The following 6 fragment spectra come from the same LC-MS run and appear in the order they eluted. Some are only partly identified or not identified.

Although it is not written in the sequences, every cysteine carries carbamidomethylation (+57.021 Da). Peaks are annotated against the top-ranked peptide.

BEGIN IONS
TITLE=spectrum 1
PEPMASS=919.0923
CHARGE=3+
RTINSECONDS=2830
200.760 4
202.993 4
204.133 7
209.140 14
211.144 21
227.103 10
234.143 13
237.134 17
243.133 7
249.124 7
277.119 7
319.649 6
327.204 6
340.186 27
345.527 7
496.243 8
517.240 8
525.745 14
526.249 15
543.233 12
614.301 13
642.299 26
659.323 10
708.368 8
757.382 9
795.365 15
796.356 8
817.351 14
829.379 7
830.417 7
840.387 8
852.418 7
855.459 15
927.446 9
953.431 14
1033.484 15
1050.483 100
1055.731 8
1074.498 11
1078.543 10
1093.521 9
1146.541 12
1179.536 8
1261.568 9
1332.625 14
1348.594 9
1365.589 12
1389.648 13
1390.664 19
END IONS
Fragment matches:
- 525.745: b8^2
- 526.249: b8^2 13C
- 659.323: y11^2
- 796.356: b14-17^2
- 1050.483: b8
Assignment: RQEMLDNYNSSVNGEFQFVSAYR isolated at M+1
Reliability: 0.50
Alternative assignments: another sequence or form - 0.50
Neutral mass: 2754.255 Da (M+1 peak)

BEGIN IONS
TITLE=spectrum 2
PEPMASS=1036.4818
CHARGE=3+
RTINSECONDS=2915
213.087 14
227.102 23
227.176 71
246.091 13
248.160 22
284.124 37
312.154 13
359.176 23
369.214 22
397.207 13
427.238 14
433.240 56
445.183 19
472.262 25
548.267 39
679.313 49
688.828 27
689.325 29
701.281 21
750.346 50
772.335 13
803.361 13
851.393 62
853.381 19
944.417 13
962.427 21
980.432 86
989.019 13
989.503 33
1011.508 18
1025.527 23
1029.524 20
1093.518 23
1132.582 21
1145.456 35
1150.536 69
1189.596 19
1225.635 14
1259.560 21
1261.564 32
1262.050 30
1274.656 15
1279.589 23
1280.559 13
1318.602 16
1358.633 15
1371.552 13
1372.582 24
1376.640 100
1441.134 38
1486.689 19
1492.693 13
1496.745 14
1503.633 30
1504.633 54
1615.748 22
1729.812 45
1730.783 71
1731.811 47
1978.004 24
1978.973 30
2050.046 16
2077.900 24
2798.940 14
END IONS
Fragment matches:
- 213.087: int. DP
- 227.102: int. PE
- 227.176: b2
- 246.091: int. MN
- 248.160: y2
- 284.124: int. PEG
- 359.176: int. IMN
- 397.207: int. PEGI
- 433.240: y4
- 445.183: int. GYSH
- 472.262: b4
- 548.267: y5
- 679.313: y6
- 688.828: y13^2
- 689.325: y13^2 13C
- 701.281: int. PVEMED
- 750.346: y7
- 851.393: y8
- 962.427: y9-18
- 980.432: y9
- 1011.508: b9-18
- 1029.524: b9
- 1093.518: y10
- 1150.536: y11
- 1225.635: b11
- 1261.564: y12-18
- 1279.589: y12
- 1358.633: y13-18
- 1376.640: y13
- 1729.812: b15
Assignment: LIMNLGYSHPVEMEDPEGIETAMDGQTK isolated at M+2
Reliability: 0.99
Monoisotopic mass: 3104.4141 Da
Cleavages seen: 15 of 27
Neutral mass: 3106.424 Da (M+2 peak)

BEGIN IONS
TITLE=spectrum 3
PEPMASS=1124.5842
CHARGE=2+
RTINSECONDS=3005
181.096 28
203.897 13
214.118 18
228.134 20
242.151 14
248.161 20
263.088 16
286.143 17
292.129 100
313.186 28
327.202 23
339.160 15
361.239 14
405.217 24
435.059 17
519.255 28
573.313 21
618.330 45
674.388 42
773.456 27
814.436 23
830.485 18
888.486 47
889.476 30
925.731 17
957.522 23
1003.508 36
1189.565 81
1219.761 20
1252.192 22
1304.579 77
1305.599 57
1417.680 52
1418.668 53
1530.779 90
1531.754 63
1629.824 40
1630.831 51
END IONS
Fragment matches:
- 214.118: int. NV
- 228.134: int. LN
- 242.151: int. QL
- 248.161: y2
- 292.129: b2
- 313.186: int. NVV
- 327.202: int. LNV
- 361.239: y3
- 405.217: b3
- 519.255: b4
- 618.330: b5
- 674.388: y6
- 773.456: y7
- 830.485: b7
- 888.486: y8
- 1003.508: y9
- 1189.565: y11
- 1304.579: y12
- 1417.680: y13
- 1530.779: y14
- 1629.824: y15
- 1630.831: y15 13C
Assignment: YQLNVVLLDGEN(deam)DVANQITK isolated at M+1
Reliability: 0.90
Monoisotopic mass: 2246.1430 Da
Cleavages seen: 14 of 19
Neutral mass: 2247.154 Da (M+1 peak)

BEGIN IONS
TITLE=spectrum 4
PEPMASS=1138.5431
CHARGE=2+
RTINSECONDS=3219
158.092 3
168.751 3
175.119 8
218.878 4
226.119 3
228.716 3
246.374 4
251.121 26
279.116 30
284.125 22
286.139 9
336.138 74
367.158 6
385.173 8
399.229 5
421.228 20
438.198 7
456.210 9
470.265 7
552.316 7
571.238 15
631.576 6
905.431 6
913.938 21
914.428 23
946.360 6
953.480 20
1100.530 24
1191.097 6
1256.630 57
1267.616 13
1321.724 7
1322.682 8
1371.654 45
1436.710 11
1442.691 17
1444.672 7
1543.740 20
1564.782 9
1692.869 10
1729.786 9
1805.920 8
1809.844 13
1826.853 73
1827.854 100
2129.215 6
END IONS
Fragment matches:
- 158.092: y1-17
- 175.119: y1
- 251.121: a2
- 279.116: b2
- 284.125: int. PGE
- 336.138: b3
- 385.173: int. PGET
- 456.210: int. PGETA
- 552.316: y4
- 571.238: int. PGETAN(deam)
- 913.938: y17^2
- 953.480: y8
- 1100.530: y9
- 1256.630: y11
- 1371.654: y12
- 1442.691: y13
- 1543.740: y14
- 1729.786: y16
- 1809.844: y17-17
- 1826.853: y17
- 1827.854: y17 13C
Assignment: FMGIPGETAN(deam)GVFSANEYLTR isolated at M+1
Reliability: 0.90
Monoisotopic mass: 2274.0627 Da
Cleavages seen: 12 of 20
Neutral mass: 2275.072 Da (M+1 peak)

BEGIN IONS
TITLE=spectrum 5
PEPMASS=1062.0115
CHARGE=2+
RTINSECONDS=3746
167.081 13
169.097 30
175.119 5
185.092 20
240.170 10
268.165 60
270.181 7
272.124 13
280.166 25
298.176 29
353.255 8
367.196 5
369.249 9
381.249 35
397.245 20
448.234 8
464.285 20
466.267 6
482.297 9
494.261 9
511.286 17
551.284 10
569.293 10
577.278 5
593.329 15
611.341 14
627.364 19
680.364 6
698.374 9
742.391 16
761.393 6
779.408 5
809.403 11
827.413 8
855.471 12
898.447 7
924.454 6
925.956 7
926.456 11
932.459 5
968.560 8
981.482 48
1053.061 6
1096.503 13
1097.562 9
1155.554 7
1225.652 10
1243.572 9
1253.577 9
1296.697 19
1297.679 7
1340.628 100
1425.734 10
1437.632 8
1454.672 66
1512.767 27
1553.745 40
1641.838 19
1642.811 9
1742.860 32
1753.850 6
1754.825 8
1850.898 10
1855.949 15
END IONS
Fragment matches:
- 175.119: y1
- 272.124: b3
- 280.166: int. PSI-18
- 298.176: int. PSI
- 397.245: int. VPSI
- 448.234: y4
- 511.286: int. PSIVN
- 551.284: b6-18
- 569.293: b6
- 577.278: y5
- 761.393: y7
- 924.454: y8
- 925.956: y17^2
- 926.456: y17^2 13C
- 981.482: y9
- 1096.503: y10
- 1243.572: y11
- 1340.628: y12
- 1437.632: y13-17
- 1454.672: y13
- 1553.745: y14
- 1753.850: y16
- 1850.898: y17
Assignment: DGVPSIVNPFDGYALEMAAR isolated at M+1
Reliability: 0.90
Monoisotopic mass: 2121.0201 Da
Cleavages seen: 13 of 19
Neutral mass: 2122.008 Da (M+1 peak)

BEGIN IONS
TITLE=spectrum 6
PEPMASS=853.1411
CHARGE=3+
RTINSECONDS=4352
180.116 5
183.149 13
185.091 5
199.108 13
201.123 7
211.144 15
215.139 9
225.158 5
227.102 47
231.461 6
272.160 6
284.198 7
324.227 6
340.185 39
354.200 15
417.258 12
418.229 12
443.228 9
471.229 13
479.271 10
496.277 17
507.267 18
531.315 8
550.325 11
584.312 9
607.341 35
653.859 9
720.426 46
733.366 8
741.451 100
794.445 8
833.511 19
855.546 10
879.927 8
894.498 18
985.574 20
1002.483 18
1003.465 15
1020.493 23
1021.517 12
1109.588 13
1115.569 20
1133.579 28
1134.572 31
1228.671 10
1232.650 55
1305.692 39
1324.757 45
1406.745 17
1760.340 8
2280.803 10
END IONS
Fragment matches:
- 284.198: int. LIG
- 324.227: int. IPL
- 340.185: int. PEI
- 418.229: y4
- 471.229: int. PEIM
- 479.271: a5
- 496.277: int. PLIGD
- 507.267: b5
- 531.315: y5
- 584.312: int. PEIMI
- 733.366: b7
- 741.451: y7
- 985.574: y9
- 1002.483: b9-18
- 1003.465: b9-17
- 1020.493: b9
- 1115.569: b10-18
- 1133.579: b10
- 1232.650: b11
- 1324.757: y12
Assignment: VQAAHPEWTIVPEIMIPLIGDVK isolated at M+1
Reliability: 0.90
Monoisotopic mass: 2555.3822 Da
Cleavages seen: 9 of 22
Neutral mass: 2556.401 Da (M+1 peak)

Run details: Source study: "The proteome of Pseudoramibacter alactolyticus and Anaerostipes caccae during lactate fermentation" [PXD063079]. The study's record names Anaerostipes caccae and Pseudoramibacter alactolyticus. Conditions of this sample: material: cells; time: mid-exponential phase. Enzyme: trypsin. Instrument = Q Exactive; fragmentation = HCD.